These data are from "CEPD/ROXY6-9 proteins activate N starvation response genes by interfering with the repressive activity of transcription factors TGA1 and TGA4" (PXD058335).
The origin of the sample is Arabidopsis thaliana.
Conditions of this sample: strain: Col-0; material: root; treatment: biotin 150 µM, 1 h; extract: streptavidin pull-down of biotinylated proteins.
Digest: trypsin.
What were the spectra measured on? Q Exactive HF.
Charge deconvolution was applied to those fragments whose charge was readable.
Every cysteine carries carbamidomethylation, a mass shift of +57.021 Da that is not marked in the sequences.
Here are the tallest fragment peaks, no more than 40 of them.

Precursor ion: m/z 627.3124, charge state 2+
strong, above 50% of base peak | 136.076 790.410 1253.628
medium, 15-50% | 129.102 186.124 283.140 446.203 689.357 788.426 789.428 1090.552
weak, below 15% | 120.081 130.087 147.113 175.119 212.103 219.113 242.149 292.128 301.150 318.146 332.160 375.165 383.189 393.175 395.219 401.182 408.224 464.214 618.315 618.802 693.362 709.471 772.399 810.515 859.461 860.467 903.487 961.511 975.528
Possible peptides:
  YN(+0.98)GKPGLDNFK, 99%
PTMs: deamidation on N2; Molecular formula: C57H84N14O18; Intensity explained: 55%; Neutral mass: 1252.610 Da
Annotated peaks:
147.113 y1
408.224 y3
693.362 y6
790.410 y7
975.528 y9
1090.552 y10
464.214 b4
129.102 y1-H2O
130.087 y1-NH3
772.399 y7-H2O
446.203 b4-H2O
618.802 precursor-NH3 2+
186.124 int GK
301.150 int N(+0.98)GK
120.081 F immonium
136.076 Y immonium